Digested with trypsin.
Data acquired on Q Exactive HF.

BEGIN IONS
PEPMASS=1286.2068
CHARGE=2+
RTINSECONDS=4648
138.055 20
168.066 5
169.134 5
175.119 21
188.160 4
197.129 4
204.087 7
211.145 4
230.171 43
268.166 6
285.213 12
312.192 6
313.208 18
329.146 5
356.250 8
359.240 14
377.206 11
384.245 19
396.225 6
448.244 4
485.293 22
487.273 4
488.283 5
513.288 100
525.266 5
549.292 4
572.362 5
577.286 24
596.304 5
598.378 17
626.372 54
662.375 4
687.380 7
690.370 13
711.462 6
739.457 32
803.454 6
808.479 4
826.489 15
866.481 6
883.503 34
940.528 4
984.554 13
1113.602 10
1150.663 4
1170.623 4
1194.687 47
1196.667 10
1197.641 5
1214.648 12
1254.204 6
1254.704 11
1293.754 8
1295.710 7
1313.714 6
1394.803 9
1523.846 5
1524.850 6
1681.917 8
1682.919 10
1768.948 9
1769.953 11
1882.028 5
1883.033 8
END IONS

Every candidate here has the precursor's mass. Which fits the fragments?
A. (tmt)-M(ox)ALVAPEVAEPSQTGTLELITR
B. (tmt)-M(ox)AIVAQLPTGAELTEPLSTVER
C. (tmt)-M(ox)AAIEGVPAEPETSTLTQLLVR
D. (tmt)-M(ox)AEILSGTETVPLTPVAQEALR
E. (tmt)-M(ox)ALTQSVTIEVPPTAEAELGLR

D, that is, (tmt)-M(ox)AEILSGTETVPLTPVAQEALR. The number of matched b and y ions is 3 for A, 3 for B, 4 for C, 18 for D and 4 for E.

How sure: 99%
Fragment assignments: b_3-64 513.288, b_4-64 626.372, y_11 1194.687, intact tag 230.171, y_8 883.503, b_5-64 739.457, b_3 577.286, y_1 175.119, b_2-64 384.245, b_6-64 826.489, y_3 359.240, y_9 984.554, b_4 690.370, b_10-64 1214.648, p-64^2+i 1254.704, y_17+i 1769.953, b_1 377.206, b_9-64 1113.602, y_16+i 1682.919, y_13 1394.803, y_17 1768.948, y_16 1681.917, y_18+i 1883.033, y_12 1293.754, y_6 687.380, int PVAQ 396.225, y_8-17 866.481, int PLT 312.192, p-64^2 1254.204, b_5 803.454, y_14+i 1524.850, int PVA 268.166, b_11-64 1313.714, y_14 1523.846, y_18 1882.028, int AQE 329.146, int PVAQEA 596.304, y_4 488.283, int PVAQE 525.266, a_4 662.375, b_2 448.244, a_3 549.292